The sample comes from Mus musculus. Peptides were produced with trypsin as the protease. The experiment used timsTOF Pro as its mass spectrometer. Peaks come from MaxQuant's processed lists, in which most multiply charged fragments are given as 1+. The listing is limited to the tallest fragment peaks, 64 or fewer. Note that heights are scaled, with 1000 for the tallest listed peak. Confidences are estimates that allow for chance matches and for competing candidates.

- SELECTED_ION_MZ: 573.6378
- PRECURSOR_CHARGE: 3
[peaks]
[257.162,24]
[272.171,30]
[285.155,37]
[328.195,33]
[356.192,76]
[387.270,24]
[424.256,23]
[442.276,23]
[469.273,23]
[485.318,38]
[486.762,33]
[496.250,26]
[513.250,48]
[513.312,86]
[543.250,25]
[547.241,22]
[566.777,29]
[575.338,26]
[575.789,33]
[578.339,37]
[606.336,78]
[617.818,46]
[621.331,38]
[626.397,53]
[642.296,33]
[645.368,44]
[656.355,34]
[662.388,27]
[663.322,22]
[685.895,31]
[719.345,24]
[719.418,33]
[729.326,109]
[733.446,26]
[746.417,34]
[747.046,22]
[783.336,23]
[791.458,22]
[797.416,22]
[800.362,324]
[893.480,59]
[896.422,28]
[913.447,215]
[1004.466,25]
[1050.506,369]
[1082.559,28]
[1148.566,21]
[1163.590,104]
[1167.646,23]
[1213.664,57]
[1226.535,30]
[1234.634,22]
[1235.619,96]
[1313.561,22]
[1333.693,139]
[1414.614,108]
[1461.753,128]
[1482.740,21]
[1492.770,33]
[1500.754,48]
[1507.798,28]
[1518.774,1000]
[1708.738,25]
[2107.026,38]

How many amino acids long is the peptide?
Length: 17 residues.

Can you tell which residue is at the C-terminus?
R = arginine.

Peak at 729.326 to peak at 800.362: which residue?
The gap is 71.036, which matches alanine (A), residue mass 71.037.

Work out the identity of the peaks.
285.155 -> internal GGAV, 513.250 -> y4, 617.818 -> y11++, 642.296 -> y5, 729.326 -> y6, 783.336 -> y7-NH3, 800.362 -> y7, 896.422 -> y8-NH3, 913.447 -> y8, 1050.506 -> y9, 1163.590 -> y10, 1234.634 -> y11, 1333.693 -> y12, 1461.753 -> y14, 1500.754 -> y15-H2O, 1518.774 -> y15

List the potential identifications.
{"SLGGAVAIHLASENSHR": 0.99}

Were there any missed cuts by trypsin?
None were missed.

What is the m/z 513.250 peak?
The peak at m/z 513.250 comes from y4, that is, the last 4 residues (NSHR), charge 1+.

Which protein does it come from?
Protein ABHD13 (Abhd13, Q80UX8), residues 193 to 209.